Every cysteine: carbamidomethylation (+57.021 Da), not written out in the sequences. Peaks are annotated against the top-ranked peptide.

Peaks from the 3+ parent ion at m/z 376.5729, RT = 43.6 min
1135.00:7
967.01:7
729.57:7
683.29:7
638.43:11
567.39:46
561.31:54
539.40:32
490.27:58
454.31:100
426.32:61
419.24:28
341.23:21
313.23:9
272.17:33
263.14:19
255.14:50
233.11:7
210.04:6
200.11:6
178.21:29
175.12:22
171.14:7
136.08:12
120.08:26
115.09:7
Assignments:
mz,ion
175.12,y1
272.17,y2
419.24,y3
490.27,y4
561.31,y5
341.23,b3
454.31,b4
567.39,b5
638.43,b6
255.14,y2-NH3
313.23,a3
426.32,a4
539.40,a5
120.08,imm(F)
Ranking: {"RLALLAAFPR": "very strong"}
Monoisotopic mass: 1126.6975 Da
Error: -0.6 ppm
Matched intensity: 82%
From protein: Polyketide cyclase / dehydrase and lipid transport (MSMEI_5253, I7GE23)
Location: 131-140
Organism: Mycolicibacterium smegmatis
Residues whose order the peaks leave open: R1-A3

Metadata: The material is from Mycolicibacterium smegmatis. The sample: material: cells; genotype: ApeB-FLAG; treatment: anhydrotetracycline induction; dose: 10 ng/mL anhydrotetracycline; time: stationary phase (24 h); medium: Middlebrook 7H9 with 0.2% glycerol and 0.05% Tween 80; extract: anti-FLAG immunoprecipitation eluate. Enzyme used for proteolysis: trypsin. Instrument and fragmentation method: Orbitrap Fusion Lumos, HCD.